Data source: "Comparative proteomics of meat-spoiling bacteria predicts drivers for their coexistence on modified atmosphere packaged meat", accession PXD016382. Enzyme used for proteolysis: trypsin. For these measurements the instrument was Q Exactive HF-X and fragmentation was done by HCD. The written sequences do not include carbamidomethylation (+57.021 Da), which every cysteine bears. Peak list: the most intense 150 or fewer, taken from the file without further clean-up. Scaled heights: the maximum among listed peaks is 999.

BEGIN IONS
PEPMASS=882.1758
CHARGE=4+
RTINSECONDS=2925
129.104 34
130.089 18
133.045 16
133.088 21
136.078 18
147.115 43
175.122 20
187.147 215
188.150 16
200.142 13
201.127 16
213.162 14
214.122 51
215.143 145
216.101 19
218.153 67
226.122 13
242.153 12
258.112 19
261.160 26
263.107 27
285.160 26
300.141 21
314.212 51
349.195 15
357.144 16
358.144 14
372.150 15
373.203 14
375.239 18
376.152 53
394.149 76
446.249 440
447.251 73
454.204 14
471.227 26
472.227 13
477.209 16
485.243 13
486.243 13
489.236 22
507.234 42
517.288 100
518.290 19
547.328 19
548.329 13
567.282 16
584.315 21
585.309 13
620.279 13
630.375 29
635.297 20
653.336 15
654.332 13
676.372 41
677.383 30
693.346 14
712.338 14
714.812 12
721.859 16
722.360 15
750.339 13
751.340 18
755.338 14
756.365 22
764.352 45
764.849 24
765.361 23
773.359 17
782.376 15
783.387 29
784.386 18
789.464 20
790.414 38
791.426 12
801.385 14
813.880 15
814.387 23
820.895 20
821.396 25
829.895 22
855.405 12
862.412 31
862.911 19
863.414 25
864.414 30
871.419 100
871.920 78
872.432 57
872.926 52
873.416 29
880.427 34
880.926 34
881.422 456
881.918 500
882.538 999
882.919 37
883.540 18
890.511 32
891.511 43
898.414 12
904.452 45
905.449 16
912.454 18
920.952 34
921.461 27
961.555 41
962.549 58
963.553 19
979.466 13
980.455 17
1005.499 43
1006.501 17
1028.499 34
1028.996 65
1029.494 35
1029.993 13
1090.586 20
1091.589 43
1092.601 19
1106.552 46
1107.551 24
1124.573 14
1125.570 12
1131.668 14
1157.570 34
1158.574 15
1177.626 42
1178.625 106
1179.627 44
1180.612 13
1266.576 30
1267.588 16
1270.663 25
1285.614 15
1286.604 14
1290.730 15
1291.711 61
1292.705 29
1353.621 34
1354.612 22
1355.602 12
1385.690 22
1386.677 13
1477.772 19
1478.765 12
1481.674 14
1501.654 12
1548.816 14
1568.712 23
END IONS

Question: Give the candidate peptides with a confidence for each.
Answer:
1. TIVYNVNHSELDGSETVVSGASCTTNCLAPMAK	high

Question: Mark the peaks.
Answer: 129.104 [y_1-18], 130.089 [y_1-17], 133.045 [immonium C(cam)], 136.078 [immonium Y], 147.115 [y_1], 187.147 [a_2], 188.150 [a_2+i], 200.142 [y_2-18], 201.127 [y_2-17], 213.162 [internal IV], 215.143 [b_2], 216.101 [internal TN], 218.153 [y_2], 300.141 [internal APM], 314.212 [b_3], 349.195 [y_3], 446.249 [y_4], 447.251 [y_4+i], 517.288 [y_5], 518.290 [y_5+i], 630.375 [y_6], 693.346 [b_12(2+)], 721.859 [b_13(2+)], 722.360 [b_13(2+)+i], 756.365 [b_14-18(2+)], 790.414 [y_7], 820.895 [b_15-18(2+)], 821.396 [b_15-17(2+)], 829.895 [b_15(2+)], 871.419 [b_16-18(2+)], 871.920 [b_16-18(2+)+i], 880.427 [b_16(2+)], 880.926 [b_16(2+)+i], 904.452 [y_8], 905.449 [y_8+i], 920.952 [b_17-18(2+)], 921.461 [b_17-18(2+)+i], 1005.499 [y_9], 1006.501 [y_9+i], 1106.552 [y_10], 1107.551 [y_10+i], 1157.570 [b_10], 1158.574 [b_10+i], 1266.576 [y_11], 1267.588 [y_11+i], 1270.663 [b_11], 1353.621 [y_12], 1385.690 [b_12], 1481.674 [y_14], 1568.712 [y_15]
Probably mixed in: VNAGELSEATIETATVR/2 at m/z 880.97, with 175.122 [y_1], 214.122 [b_2], 285.160 [b_3], 375.239 [y_3], 471.227 [b_5], 547.328 [y_5], 584.315 [b_6], 676.372 [y_6], 890.511 [y_8], 1090.586 [y_10], 1177.626 [y_11]